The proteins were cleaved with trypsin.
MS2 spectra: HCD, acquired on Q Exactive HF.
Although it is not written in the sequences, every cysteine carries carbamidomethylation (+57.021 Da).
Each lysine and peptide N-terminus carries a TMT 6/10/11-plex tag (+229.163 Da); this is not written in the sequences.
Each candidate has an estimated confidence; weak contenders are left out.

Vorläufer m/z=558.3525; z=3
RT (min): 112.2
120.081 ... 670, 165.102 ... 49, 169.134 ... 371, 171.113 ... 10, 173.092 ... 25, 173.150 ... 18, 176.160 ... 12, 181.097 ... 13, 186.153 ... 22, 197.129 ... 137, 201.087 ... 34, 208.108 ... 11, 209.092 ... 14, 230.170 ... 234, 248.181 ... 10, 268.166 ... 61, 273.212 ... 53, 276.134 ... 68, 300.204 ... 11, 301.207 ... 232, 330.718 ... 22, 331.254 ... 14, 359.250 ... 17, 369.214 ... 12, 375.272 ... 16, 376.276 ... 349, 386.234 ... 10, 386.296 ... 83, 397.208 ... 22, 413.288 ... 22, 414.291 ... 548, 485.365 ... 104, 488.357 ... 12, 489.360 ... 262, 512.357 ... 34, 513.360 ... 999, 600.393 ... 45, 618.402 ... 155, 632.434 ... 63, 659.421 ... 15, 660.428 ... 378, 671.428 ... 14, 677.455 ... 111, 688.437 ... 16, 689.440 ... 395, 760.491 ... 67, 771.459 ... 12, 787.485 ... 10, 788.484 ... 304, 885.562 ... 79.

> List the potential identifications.
ALVFQPVAELK - secure, 99%

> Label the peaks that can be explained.
120.08 -> immonium F | 169.13 -> internal PV-CO | 171.11 -> internal VA | 173.09 -> internal AE-CO | 197.13 -> internal PV | 201.09 -> internal AE | 230.17 -> tag ion | 268.17 -> internal PVA | 273.21 -> a_1 | 276.13 -> internal FQ | 301.21 -> b_1 | 359.25 -> y_1-NH3 | 376.28 -> y_1 | 386.30 -> a_2 | 397.21 -> internal PVAE | 414.29 -> b_2 | 485.37 -> a_3 | 489.36 -> y_2 | 513.36 -> b_3 | 600.39 -> y_3-H2O | 618.40 -> y_3 | 632.43 -> a_4 | 660.43 -> b_4 | 671.43 -> y_4-H2O | 689.44 -> y_4 | 760.49 -> a_5 | 771.46 -> b_5-NH3 | 788.48 -> b_5 | 885.56 -> y_6